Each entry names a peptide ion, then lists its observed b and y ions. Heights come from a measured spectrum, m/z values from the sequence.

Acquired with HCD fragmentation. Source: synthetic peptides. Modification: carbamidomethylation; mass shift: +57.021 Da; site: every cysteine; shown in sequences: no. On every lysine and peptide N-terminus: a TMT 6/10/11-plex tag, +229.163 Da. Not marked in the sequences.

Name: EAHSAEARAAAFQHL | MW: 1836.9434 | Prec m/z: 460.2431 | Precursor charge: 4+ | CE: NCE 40
m/z & rel. int. & assignment \\
132.102 & 5 & y1 \\
269.161 & 42 & y2 \\
284.158 & 32 & b3²⁺ \\
305.172 & 2 & y8³⁺ \\
327.674 & 17 & b4²⁺ \\
359.213 & 77 & b1 \\
361.191 & 2 & b8³⁺ \\
363.193 & 5 & b5²⁺ \\
379.203 & 4 & y7²⁺ \\
384.870 & 2 & b9³⁺ \\
408.549 & 10 & b10³⁺ \\
427.714 & 10 & b6²⁺ \\
430.250 & 100 & b2 \\
432.228 & 9 & b11³⁺ \\
463.232 & 3 & b7²⁺ \\
481.251 & 3 & b12³⁺ \\
492.772 & 2 & y9²⁺ \\
541.283 & 5 & b8²⁺ \\
544.288 & 1 & y4 \\
567.309 & 10 & b3 \\
576.802 & 3 & b9²⁺ \\
612.320 & 23 & b10²⁺ \\
615.325 & 1 & y5 \\
647.839 & 40 & b11²⁺ \\
654.341 & 2 & b4 \\
721.373 & 10 & b12²⁺ \\
725.378 & 2 & b5 \\
785.402 & 2 & b13²⁺ \\
854.421 & 3 & b6 \\
//

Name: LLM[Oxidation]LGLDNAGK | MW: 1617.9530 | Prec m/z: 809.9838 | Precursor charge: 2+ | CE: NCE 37
m/z & rel. int. & assignment \\
343.254 & 100 & b1 \\
376.276 & 37 & y1 \\
433.297 & 36 & y2 \\
456.338 & 67 & b2 \\
504.334 & 23 & y3 \\
603.374 & 24 & b3 \\
618.377 & 74 & y4 \\
716.458 & 6 & b4 \\
733.404 & 30 & y5 \\
773.479 & 7 & b5 \\
846.488 & 14 & y6 \\
886.563 & 4 & b6 \\
903.510 & 51 & y7 \\
1001.590 & 12 & b7 \\
1016.594 & 28 & y8 \\
1115.633 & 4 & b8 \\
1163.629 & 5 & y9 \\
1186.670 & 3 & b9 \\
1243.692 & 5 & b10 \\
1276.713 & 6 & y10 \\
//

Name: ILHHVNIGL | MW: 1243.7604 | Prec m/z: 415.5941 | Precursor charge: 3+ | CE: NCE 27
m/z & rel. int. & assignment \\
132.102 & 16 & y1 \\
189.123 & 13 & y2 \\
343.254 & 1 & b1 \\
365.732 & 27 & b4²⁺ \\
415.266 & 21 & b5²⁺ \\
456.338 & 3 & b2 \\
472.287 & 100 & b6²⁺ \\
528.829 & 13 & b7²⁺ \\
557.340 & 36 & b8²⁺ \\
593.397 & 17 & b3 \\
730.456 & 2 & b4 \\
//

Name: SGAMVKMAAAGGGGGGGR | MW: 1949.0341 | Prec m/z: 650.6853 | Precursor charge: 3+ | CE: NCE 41
m/z & rel. int. & assignment \\
175.119 & 76 & y1 \\
289.162 & 13 & y3 \\
317.202 & 38 & b1 \\
374.224 & 26 & b2 \\
445.261 & 58 & b3 \\
516.817 & 85 & b6²⁺ \\
574.269 & 51 & y8 \\
576.301 & 82 & b4 \\
582.338 & 52 & b7²⁺ \\
617.856 & 72 & b8²⁺ \\
638.343 & 22 & y13²⁺ \\
645.306 & 60 & y9 \\
653.375 & 100 & b9²⁺ \\
675.370 & 33 & b5 \\
687.877 & 18 & y14²⁺ \\
688.893 & 37 & b10²⁺ \\
716.343 & 75 & y10 \\
753.398 & 29 & y15²⁺ \\
787.381 & 59 & y11 \\
817.427 & 15 & y17²⁺ \\
831.447 & 23 & b15²⁺ \\
888.469 & 23 & b17²⁺ \\
918.421 & 61 & y12 \\
//

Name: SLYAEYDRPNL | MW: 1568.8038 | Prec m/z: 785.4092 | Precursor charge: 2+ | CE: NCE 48
m/z & rel. int. & assignment \\
132.102 & 1 & y1 \\
246.145 & 14 & y2 \\
317.202 & 100 & b1 \\
343.198 & 21 & y3 \\
430.286 & 63 & b2 \\
499.299 & 17 & y4 \\
593.350 & 42 & b3 \\
614.326 & 2 & y5 \\
664.387 & 23 & b4 \\
777.389 & 2 & y6 \\
793.429 & 15 & b5 \\
977.469 & 1 & y8 \\
1071.520 & 3 & b7 \\
1140.532 & 1 & y9 \\
//

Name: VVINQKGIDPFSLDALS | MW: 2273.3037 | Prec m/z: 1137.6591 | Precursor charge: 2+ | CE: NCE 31
m/z & rel. int. & assignment \\
329.239 & 13 & b1 \\
428.307 & 13 & b2 \\
541.391 & 7 & b3 \\
655.434 & 5 & b4 \\
655.932 & 7 & b8²⁺ \\
713.445 & 100 & b9²⁺ \\
761.971 & 3 & b10²⁺ \\
783.493 & 3 & b5 \\
835.506 & 8 & b11²⁺ \\
849.435 & 7 & y8 \\
879.022 & 9 & b12²⁺ \\
935.564 & 4 & b13²⁺ \\
993.077 & 38 & b14²⁺ \\
1028.596 & 25 & b15²⁺ \\
1085.138 & 9 & b16²⁺ \\
1140.750 & 3 & b6 \\
1310.856 & 2 & b8 \\
1425.883 & 7 & b9 \\
//

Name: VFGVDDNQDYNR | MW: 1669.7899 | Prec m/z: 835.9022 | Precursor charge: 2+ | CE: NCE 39
m/z & rel. int. & assignment \\
175.119 & 44 & y1 \\
289.162 & 10 & y2 \\
329.239 & 82 & b1 \\
452.225 & 100 & y3 \\
476.307 & 27 & b2 \\
533.328 & 31 & b3 \\
567.252 & 8 & y4 \\
632.397 & 20 & b4 \\
695.311 & 4 & y5 \\
747.424 & 22 & b5 \\
809.354 & 50 & y6 \\
862.451 & 20 & b6 \\
924.381 & 23 & y7 \\
976.494 & 6 & b7 \\
1039.408 & 6 & y8 \\
1104.552 & 2 & b8 \\
1138.476 & 2 & y9 \\
1195.497 & 9 & y10 \\
1219.579 & 10 & b9 \\
1342.566 & 15 & y11 \\
1496.686 & 2 & b11 \\
//

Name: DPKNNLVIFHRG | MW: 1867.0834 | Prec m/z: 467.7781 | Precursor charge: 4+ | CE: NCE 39
m/z & rel. int. & assignment \\
185.103 & 1 & y3²⁺ \\
232.140 & 4 & y2 \\
258.638 & 1 & y4²⁺ \\
315.180 & 1 & y5²⁺ \\
345.197 & 30 & b1 \\
369.199 & 10 & y3 \\
400.258 & 32 & b3²⁺ \\
457.279 & 51 & b4²⁺ \\
514.300 & 100 & b5²⁺ \\
516.268 & 27 & y4 \\
570.843 & 22 & b6²⁺ \\
620.377 & 5 & b7²⁺ \\
629.352 & 36 & y5 \\
728.420 & 12 & y6 \\
//